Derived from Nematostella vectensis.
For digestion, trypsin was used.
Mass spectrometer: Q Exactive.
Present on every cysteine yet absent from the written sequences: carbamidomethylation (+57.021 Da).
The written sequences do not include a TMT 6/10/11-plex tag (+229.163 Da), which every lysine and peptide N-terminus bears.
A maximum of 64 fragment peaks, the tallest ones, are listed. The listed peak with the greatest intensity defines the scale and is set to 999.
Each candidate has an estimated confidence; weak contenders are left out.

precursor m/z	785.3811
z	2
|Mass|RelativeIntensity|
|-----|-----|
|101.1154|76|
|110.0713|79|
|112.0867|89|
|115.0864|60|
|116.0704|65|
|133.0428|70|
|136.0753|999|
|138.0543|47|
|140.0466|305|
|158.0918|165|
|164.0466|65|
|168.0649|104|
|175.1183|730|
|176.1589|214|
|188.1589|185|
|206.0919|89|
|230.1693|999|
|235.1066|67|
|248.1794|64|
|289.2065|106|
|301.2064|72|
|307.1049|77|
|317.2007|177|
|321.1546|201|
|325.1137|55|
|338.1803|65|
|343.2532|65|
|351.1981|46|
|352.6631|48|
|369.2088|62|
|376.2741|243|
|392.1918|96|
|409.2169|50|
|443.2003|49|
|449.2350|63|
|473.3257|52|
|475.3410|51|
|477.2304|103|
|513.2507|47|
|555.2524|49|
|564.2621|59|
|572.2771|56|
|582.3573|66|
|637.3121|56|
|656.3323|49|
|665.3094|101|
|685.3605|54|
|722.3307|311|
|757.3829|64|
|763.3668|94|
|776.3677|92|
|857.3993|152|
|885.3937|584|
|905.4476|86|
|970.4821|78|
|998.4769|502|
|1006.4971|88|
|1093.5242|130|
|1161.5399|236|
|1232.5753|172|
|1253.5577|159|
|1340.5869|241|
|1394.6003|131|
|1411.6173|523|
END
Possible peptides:
* SCSTGYLYAYR, probability 99%
Modifications: only the fixed ones; Molecular formula: C67[13C]4H105N16[15N]O21S; Calculated mass: 1568.7496 Da; Matched intensity: 67%; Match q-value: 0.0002; From protein: Splicing factor 3B subunit 3 (NEMVEDRAFT_v1g238290, A7RHF3); Protein's organism: Nematostella vectensis; Residues the ladder does not order: none
What each peak is:
- y_1, 175.12
- y_2, 338.18
- y_3, 409.22
- y_4, 572.28
- y_5, 685.36
- y_7, 905.45
- y_8, 1006.50
- y_9, 1093.52
- y_10, 1253.56
- b_1, 317.20
- b_2, 477.23
- b_3, 564.26
- b_4, 665.31
- b_5, 722.33
- b_6, 885.39
- b_7, 998.48
- b_8, 1161.54
- b_9, 1232.58
- y_1-NH3, 158.09
- y_2-NH3, 321.15
- y_3-NH3, 392.19
- y_4-NH3, 555.25
- a_1, 289.21
- a_2, 449.24
- a_4, 637.31
- a_6, 857.40
- a_7, 970.48
- precursor-H2O++, 776.37
- YA internal, 235.11
- immonium R-NH3, 112.09
- immonium C(cam), 133.04
- immonium Y, 136.08
- tag ion, 230.17